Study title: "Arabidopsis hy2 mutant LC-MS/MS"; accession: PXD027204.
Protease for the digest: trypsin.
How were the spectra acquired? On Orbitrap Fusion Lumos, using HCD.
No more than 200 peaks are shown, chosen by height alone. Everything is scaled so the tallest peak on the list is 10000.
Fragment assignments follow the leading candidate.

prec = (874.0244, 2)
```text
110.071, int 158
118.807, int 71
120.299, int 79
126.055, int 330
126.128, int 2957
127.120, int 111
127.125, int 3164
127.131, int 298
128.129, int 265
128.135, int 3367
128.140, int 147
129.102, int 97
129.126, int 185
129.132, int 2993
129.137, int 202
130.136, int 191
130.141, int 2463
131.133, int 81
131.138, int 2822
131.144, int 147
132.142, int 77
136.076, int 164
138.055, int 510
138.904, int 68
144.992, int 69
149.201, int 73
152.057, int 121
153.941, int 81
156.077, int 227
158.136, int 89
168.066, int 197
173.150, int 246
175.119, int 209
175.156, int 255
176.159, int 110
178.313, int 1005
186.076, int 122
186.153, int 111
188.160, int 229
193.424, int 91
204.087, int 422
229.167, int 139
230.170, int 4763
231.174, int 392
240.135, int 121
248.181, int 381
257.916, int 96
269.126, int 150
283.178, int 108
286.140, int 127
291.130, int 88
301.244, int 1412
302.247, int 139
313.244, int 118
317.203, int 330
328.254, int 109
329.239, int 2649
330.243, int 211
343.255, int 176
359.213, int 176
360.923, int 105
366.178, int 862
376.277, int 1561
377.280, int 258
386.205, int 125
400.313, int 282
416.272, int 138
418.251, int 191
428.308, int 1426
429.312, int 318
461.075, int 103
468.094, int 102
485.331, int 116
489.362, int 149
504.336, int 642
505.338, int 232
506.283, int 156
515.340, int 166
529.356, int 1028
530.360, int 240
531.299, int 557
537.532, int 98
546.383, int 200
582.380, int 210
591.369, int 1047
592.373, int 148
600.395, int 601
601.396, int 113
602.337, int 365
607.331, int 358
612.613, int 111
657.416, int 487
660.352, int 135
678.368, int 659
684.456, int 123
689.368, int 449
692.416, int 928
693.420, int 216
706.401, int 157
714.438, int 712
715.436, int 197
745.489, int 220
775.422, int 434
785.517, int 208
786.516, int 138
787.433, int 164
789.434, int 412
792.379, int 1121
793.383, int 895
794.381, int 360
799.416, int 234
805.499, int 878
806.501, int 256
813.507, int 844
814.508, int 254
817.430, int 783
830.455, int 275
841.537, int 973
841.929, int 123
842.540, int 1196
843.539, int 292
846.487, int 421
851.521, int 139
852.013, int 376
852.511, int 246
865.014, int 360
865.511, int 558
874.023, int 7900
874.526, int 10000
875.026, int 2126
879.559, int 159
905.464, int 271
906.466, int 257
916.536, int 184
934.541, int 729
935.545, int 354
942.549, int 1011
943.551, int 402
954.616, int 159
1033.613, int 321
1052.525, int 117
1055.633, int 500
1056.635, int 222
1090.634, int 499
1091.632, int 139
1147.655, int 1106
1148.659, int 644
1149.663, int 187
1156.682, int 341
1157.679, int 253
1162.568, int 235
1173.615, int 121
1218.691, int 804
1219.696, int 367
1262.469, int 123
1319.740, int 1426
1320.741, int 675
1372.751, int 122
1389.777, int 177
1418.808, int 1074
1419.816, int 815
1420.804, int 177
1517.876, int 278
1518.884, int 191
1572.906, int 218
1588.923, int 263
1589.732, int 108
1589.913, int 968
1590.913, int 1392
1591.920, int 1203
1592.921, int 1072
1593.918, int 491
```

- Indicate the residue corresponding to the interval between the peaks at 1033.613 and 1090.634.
  It works out to 57.021, which fits glycine (G) (residue mass 57.021).

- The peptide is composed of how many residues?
  It has 13 residues.

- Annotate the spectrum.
  y1 = 376.277; y2 = 504.336; y3 = 591.369; y4 = 692.416; y5 = 805.499; y6 = 934.541; y7 = 1033.613; y8 = 1090.634; y9 = 1147.655; y10 = 1218.691; y11 = 1319.740; y12 = 1418.808; b1 = 329.239; b2 = 428.308; b3 = 529.356; b4 = 600.395; b5 = 657.416; b6 = 714.438; b7 = 813.507; b8 = 942.549; b9 = 1055.633; b10 = 1156.682; y6-H2O = 916.536; b4-H2O = 582.380; a1 = 301.244; a2 = 400.313; prec-H2O++ = 865.014; prec-NH3++ = 865.511; prec++ = 874.023; internal-GVE = 286.140; intact tag = 230.170; reporter ion = 126.128; reporter ion = 127.120; reporter ion = 127.125; reporter ion = 127.131; reporter ion = 128.129; reporter ion = 128.135; reporter ion = 128.140; reporter ion = 129.126; reporter ion = 129.132; reporter ion = 129.137; reporter ion = 130.136; reporter ion = 130.141; reporter ion = 131.133; reporter ion = 131.138; reporter ion = 131.144; reporter ion isotope = 132.142; intact tag isotope = 231.174; a1 isotope = 302.247; b1 isotope = 330.243; y1 isotope = 377.280; b2 isotope = 429.312; y2 isotope = 505.338; b3 isotope = 530.360; y3 isotope = 592.373; b4 isotope = 601.396; y4 isotope = 693.420; b6 isotope = 715.436; y5 isotope = 806.501; b7 isotope = 814.508; prec++ isotope = 874.526; prec++ 2nd isotope = 875.026; y6 isotope = 935.545; b8 isotope = 943.551; b9 isotope = 1056.635; y8 isotope = 1091.632; y9 isotope = 1148.659; y9 2nd isotope = 1149.663; b10 isotope = 1157.679; y10 isotope = 1219.696; y11 isotope = 1320.741; y12 isotope = 1419.816

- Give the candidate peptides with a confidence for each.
  [+229.1629]-VVTAGGVELTSQK[+229.1629] (prob. 0.99)